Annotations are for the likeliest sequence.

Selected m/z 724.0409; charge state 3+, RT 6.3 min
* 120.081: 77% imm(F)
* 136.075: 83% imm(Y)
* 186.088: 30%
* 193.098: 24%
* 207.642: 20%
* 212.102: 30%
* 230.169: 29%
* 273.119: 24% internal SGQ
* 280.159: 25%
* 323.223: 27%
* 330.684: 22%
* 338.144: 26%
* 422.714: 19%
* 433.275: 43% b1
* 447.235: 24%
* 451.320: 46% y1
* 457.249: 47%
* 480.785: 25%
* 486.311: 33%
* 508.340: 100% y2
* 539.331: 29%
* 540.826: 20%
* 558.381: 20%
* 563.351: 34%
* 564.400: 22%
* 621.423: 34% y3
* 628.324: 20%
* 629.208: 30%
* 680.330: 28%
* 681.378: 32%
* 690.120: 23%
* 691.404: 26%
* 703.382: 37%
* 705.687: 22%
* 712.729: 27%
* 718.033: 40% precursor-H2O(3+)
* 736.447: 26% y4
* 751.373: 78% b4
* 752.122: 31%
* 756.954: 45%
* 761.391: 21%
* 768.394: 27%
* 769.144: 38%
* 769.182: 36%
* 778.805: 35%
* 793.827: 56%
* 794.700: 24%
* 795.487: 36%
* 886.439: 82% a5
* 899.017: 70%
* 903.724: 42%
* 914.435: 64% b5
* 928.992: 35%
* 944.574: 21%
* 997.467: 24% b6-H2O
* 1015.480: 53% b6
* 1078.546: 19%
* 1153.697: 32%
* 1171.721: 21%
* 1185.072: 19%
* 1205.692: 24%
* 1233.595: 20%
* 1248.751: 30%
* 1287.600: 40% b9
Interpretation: [+304.2071]-QTC[+57.0215]GYTSGQFDLGK[+304.2071] (0.99)
Chemical formula: C82[13C]14H150N20[15N]4O30S; Theoretical neutral mass: 2169.1021 Da; Mass error: -0.6 ppm; Bond coverage: 9 of 13; Precursor neutral mass: 2169.101 Da

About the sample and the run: Sample organism: Homo sapiens. The sample: run type: fraction series; material: spinal cord tissue; extract: high-pH reversed-phase peptide fraction; fraction: 86. The digestion used trypsin. Mass spectrometer: Orbitrap Astral. Fragmentation method: HCD.